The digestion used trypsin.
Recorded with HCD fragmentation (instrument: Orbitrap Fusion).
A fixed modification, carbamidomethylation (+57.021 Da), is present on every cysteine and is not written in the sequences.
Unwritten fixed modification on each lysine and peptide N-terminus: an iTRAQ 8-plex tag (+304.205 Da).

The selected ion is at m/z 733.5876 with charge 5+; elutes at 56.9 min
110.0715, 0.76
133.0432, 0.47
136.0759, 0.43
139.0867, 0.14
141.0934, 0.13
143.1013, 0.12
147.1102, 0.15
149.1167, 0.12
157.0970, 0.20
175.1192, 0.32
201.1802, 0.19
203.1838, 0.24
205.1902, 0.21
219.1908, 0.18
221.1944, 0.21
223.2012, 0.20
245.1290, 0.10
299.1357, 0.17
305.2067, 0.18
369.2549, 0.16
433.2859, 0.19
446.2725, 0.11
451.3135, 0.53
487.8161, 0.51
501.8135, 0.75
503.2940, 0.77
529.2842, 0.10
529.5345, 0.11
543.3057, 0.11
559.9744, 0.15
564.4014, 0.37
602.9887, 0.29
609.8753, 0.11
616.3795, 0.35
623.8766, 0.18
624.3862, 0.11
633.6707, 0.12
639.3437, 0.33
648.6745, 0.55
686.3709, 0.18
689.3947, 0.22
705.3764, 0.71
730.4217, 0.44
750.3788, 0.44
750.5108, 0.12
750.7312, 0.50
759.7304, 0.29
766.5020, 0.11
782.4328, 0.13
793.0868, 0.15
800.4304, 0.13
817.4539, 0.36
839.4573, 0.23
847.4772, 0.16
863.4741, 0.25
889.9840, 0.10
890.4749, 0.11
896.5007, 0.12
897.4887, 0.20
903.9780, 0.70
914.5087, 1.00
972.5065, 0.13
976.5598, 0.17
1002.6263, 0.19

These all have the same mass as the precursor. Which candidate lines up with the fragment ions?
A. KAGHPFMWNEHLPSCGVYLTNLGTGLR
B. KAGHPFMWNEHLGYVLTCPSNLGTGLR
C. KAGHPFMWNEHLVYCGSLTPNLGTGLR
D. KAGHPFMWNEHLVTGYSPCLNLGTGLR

B fits best. b and y ions matched to peaks: 19 for A, 23 for B, 19 for C and 19 for D.

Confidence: 99%
Peak annotations:
y9 914.5087
y5 503.2940
H immonium 110.0715
b4(2+) 501.8135
b13(3+) 705.3764
b10(2+) 903.9780
b11(3+) 648.6745
C(cam) immonium 133.0432
y7 730.4217
Y immonium 136.0759
y8 817.4539
y6 616.3795
y1 175.1192
b10(3+) 602.9887
b14(3+) 759.7304
b9(2+) 839.4573
b7(2+) 689.3947
y9-NH3 897.4887
b3(2+) 433.2859
b4 1002.6263
b6(2+) 623.8766
b12(3+) 686.3709
PSN internal 299.1357
b1(2+) 369.2549
b9(3+) 559.9744
y8-NH3 800.4304
b11(2+) 972.5065
b8(2+) 782.4328
y9-H2O 896.5007
y4 446.2725
PF internal 245.1290